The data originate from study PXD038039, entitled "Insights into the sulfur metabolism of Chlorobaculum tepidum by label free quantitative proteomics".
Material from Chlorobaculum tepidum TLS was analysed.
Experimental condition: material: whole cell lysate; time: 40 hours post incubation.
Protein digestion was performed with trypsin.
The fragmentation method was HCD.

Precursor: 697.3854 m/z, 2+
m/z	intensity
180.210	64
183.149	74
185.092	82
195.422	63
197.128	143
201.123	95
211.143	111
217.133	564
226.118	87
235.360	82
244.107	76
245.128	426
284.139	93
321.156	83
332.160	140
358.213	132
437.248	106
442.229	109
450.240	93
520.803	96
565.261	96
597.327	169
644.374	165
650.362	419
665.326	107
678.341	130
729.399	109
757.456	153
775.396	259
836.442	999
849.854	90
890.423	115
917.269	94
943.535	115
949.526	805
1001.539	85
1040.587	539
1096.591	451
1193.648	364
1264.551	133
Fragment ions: 437.248 y3; 650.362 y5; 836.442 y6; 949.526 y7; 1096.591 y8; 1193.648 y9; 597.327 y9 2+; 201.123 b2; 321.156 y2-NH3; 185.092 int. SP; 217.133 int. PF-CO; 245.128 int. PF; 332.160 int. SPF; 358.213 int. PFL
Peptide: ISPFLWNVVYR (99%)
PTMs: none
Chemical formula: C69H100N16O15
Precursor error: +0.6 ppm
Matched intensity: 60%
Cleavages seen: 6 of 10
Protein: DNA topoisomerase 1 (topA, Q8KGB3)
Protein positions: 160-170
Neutral mass: 1392.756 Da
Residues the ladder does not order: I1-S2, N7-V8, V9-R11